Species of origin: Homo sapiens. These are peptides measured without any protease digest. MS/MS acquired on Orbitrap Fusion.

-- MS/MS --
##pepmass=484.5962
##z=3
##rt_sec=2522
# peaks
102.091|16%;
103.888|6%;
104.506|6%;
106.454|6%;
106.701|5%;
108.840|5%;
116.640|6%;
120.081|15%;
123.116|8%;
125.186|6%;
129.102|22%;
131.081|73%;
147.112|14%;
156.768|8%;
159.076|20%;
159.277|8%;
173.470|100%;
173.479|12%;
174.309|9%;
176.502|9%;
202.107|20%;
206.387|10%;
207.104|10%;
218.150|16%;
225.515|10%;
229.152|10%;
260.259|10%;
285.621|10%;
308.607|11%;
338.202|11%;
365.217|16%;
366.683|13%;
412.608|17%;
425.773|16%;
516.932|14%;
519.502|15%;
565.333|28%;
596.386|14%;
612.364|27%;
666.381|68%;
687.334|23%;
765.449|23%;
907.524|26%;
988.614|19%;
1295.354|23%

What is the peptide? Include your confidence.
SAEEKAAVTSLFAK
Assignment confidence: 99%

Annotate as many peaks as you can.
131.081: a2+, 666.381: y6+, 565.333: y5+, 907.524: y9+, 765.449: y7+, 687.334: b7+, 129.102: y1-H2O+, 159.076: b2+, 218.150: y2+, 365.217: y3+, 120.081: immonium F, 147.112: y1+

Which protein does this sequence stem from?
Hemoglobin fetal subunit beta (P02081, Bos taurus), residues 3 to 16.

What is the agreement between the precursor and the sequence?
Compared with the calculated m/z (484.5962), the error amounts to 0.0 ppm.

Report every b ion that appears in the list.
b2 and b7.

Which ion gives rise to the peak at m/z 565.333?
The ion observed at m/z 565.333 is y5+. It represents the last 5 residues (SLFAK), charge 1+.